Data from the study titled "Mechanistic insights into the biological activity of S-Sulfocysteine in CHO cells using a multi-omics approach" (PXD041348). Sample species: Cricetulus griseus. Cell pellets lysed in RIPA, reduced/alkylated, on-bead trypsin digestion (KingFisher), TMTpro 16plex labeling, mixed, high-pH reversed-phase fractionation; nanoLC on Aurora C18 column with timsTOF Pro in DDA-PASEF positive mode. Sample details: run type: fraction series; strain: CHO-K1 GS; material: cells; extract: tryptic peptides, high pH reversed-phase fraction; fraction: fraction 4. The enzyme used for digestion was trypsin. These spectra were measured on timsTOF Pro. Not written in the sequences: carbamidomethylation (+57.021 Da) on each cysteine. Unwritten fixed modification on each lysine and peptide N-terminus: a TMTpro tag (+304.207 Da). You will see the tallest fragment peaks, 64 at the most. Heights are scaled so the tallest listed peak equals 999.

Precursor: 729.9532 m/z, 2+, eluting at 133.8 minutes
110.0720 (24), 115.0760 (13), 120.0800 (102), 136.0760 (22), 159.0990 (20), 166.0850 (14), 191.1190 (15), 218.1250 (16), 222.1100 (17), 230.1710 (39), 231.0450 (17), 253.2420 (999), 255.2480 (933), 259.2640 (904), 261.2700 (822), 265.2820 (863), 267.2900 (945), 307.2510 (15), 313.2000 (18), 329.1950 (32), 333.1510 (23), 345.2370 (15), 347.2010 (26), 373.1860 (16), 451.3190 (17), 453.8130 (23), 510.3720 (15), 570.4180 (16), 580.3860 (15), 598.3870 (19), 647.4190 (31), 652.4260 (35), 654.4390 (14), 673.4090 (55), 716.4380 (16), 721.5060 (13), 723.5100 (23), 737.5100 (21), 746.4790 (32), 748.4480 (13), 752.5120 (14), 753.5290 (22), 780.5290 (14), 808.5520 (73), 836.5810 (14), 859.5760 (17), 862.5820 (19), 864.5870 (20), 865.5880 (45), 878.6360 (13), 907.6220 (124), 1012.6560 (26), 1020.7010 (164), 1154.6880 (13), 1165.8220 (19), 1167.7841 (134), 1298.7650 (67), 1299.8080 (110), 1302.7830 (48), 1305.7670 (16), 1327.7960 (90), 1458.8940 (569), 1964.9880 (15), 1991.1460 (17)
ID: KAVLFCL, 35% or KAVIFCL, 20%
Mass alone cannot separate the I and L versions.
Precursor neutral mass: 1457.892 Da
Matched peaks for the leading candidate: 120.0800 (immonium F) | 737.5100 (b1) | 808.5520 (b2) | 907.6220 (b3) | 1020.7010 (b4) | 1167.7841 (b5) | 1299.8080 (a6) | 1327.7960 (b6) | 1458.8940 (precursor)